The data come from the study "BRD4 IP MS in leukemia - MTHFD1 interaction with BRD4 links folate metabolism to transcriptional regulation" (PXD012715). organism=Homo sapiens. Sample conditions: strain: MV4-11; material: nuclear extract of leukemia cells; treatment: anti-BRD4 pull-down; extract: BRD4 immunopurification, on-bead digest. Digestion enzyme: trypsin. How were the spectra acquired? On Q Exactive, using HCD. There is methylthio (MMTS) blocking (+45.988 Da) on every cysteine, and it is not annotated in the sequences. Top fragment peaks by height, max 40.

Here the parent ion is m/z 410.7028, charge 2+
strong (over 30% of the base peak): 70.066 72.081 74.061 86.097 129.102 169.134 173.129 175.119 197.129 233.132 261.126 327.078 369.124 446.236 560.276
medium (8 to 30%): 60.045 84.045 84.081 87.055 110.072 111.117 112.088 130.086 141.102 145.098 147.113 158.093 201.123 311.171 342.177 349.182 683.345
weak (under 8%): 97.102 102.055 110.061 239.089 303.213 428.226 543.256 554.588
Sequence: M[Oxidation]LNPSSR [very high, 98%]
Modified residues: oxidation on M1 | Monoisotopic mass: 819.3909 Da | Precursor error: +0.2 ppm | Explained intensity: 45% | Order not fixed by the main ion series: M1-L2
Annotation:
y1: 175.119
y3: 349.182
y4: 446.236
y5: 560.276
b2: 261.126
y1-NH3: 158.093
y4-H2O: 428.226
y5-NH3: 543.256
b2-CH4SO: 197.129
b3-CH4SO: 311.171
a2: 233.132
immonium S: 60.045
immonium P: 70.066
immonium L/I: 86.097
immonium N: 87.055
immonium R-NH3: 112.088